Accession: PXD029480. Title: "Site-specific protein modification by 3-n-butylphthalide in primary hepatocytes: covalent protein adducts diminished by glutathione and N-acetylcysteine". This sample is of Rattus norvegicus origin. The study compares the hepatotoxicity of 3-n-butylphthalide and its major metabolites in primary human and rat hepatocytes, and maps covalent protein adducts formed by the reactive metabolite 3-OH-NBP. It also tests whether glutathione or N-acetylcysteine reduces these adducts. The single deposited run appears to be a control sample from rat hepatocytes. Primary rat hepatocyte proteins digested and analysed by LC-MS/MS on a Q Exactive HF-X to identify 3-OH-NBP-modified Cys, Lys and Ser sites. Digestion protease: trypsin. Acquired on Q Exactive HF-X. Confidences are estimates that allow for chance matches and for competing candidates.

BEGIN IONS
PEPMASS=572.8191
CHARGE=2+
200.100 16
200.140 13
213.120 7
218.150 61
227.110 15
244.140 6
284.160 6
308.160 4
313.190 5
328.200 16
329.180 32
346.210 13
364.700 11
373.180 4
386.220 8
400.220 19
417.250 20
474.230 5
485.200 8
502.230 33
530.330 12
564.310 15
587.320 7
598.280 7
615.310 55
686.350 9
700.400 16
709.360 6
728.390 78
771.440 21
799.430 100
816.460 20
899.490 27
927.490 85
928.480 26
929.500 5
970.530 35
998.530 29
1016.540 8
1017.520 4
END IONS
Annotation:
y2 +AK: 218.150
y3 +Q: 346.210
y4 +A: 417.250
y5 +L: 530.330
b2 +SR: 244.140
b3 +E: 373.180
b4 +E: 502.230
b5 +I: 615.310
b5(2+): 308.160
b6 +L: 728.390
b6(2+): 364.700
b7 +A: 799.430
b7(2+): 400.220
b8 +Q: 927.490
b9 +A: 998.530
y2-H2O: 200.140
y3-H2O: 328.200
y3-NH3: 329.180
b2-NH3: 227.110
b4-NH3: 485.200
b5-NH3: 598.280
a4: 474.230
a6: 700.400
a7: 771.440
a8: 899.490
a9: 970.530
prec-NH3(2+): 564.310
LAQ internal: 313.190
Peptide: SREEILAQAK
Confidence in the match: very high
PTMs: none | Elemental formula: C48H85N15O17 | Calculated monoisotopic mass: 1143.6248 Da | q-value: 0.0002 | Cleavage: one end was not made by the enzyme | Order not fixed by the main ion series: S1-R2